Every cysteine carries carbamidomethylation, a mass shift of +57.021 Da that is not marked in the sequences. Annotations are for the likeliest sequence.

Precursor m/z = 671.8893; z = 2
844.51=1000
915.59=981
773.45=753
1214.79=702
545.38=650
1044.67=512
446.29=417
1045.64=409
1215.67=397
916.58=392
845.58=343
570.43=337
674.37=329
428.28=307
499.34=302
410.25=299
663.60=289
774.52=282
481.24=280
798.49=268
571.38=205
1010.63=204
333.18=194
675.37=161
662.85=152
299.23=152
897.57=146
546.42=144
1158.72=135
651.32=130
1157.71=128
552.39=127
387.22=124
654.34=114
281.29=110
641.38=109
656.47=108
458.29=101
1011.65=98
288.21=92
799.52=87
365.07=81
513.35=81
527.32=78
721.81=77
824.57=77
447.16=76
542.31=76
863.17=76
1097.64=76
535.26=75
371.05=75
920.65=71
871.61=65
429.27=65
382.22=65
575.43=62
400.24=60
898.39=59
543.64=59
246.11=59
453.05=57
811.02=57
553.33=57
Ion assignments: y2 (246.11), b3-H2O (281.29), b3 (299.23), y3 (333.18), y7 2+ (387.22), a4 (400.24), b4-H2O (410.25), b4 (428.28), y4 (446.29), y4 isotope (447.16), y9 2+ (458.29), b5-H2O (481.24), b5 (499.34), y5-H2O (527.32), a6 (542.31), y5 (545.38), y5 isotope (546.42), b6-H2O (552.39), b6 (570.43), b7-H2O (651.32), y6-H2O (656.47), p-H2O 2+ (662.85), y6 (674.37), y6 isotope (675.37), y7 (773.45), y7 isotope (774.52), b8 (798.49), b8 isotope (799.52), y8 (844.51), y8 isotope (845.58), b9 (897.57), b9 isotope (898.39), y9 (915.59), y9 isotope (916.58), b10 (1010.63), b10 isotope (1011.65), y10 (1044.67), y10 isotope (1045.64), b11 (1097.64), y11 (1157.71), y12 (1214.79), y12 isotope (1215.67)
Rank 1: KGIEAAVEVISAR
Match confidence: 0.99
Modifications: none; Elemental formula: C58H103N17O19; Monoisotopic mass: 1341.7616 Da; Precursor mass error: +1.8 ppm; Backbone bonds with an ion: 11 of 12; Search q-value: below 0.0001; Protein: Chaperonin GroEL (groEL, A0A9X5LSW1); Protein positions: 117-129; Taxon: Cutibacterium granulosum; Measured neutral mass: 1341.764 Da

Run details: Sample origin: Cutibacterium granulosum DSM 20700. Enzymatic digestion was performed using trypsin. Setup: Orbitrap Fusion Lumos, CID. The fragment scans are low resolution (about ±0.5 m/z).